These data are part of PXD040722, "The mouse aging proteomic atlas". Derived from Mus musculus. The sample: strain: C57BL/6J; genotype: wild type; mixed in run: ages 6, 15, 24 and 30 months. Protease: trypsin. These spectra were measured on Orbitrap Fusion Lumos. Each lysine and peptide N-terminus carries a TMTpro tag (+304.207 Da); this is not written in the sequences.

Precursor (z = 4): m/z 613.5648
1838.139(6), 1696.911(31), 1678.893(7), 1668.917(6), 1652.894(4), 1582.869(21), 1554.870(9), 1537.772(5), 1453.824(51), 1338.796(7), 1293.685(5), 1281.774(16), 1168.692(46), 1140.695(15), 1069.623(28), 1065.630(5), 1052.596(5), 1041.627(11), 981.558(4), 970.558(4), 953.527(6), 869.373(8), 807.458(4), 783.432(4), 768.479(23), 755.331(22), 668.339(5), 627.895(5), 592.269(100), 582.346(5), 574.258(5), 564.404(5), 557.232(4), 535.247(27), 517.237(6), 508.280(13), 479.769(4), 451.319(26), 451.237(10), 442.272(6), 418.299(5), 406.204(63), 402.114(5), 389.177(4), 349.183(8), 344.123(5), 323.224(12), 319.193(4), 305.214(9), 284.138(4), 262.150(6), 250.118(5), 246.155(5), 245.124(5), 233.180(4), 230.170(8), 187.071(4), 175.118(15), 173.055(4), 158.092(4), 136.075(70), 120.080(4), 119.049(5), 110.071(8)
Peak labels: 175.118 y1+, 262.150 y2+, 349.183 y3+, 406.204 y4+, 535.247 y5+, 592.269 y6+, 755.331 y7+, 869.373 y8+, 442.272 b1+, 768.479 b4+, 970.558 b5+, 1069.623 b6+, 1168.692 b7+, 1281.774 b8+, 1338.796 b9+, 1453.824 b10+, 1582.869 b11+, 1696.911 b12+, 158.092 y1-NH3+, 245.124 y2-NH3+, 389.177 y4-NH3+, 517.237 y5-H2O+, 574.258 y6-H2O+, 953.527 b5-NH3+, 1052.596 b6-NH3+, 1678.893 b12-H2O+, 1041.627 a6+, 1140.695 a7+, 1554.870 a11+, 1668.917 a12+, 173.055 internal GD, 187.071 internal GE, 110.071 immonium H, 136.075 immonium Y, 305.214 whole tag
Interpretation: HGIRW[Oxidation]VVIGDENYGEGSSR [90%]
Elemental formula: C100[13C]7H164N30[15N]2O34
Theoretical neutral mass: 2450.2263 Da
Error: +1.5 ppm
Source protein: Aconitate hydratase, mitochondrial (Aco2, Q99KI0)
Residues: 653-671
Observed mass: 2450.230 Da
Order taken from the database: G2-R4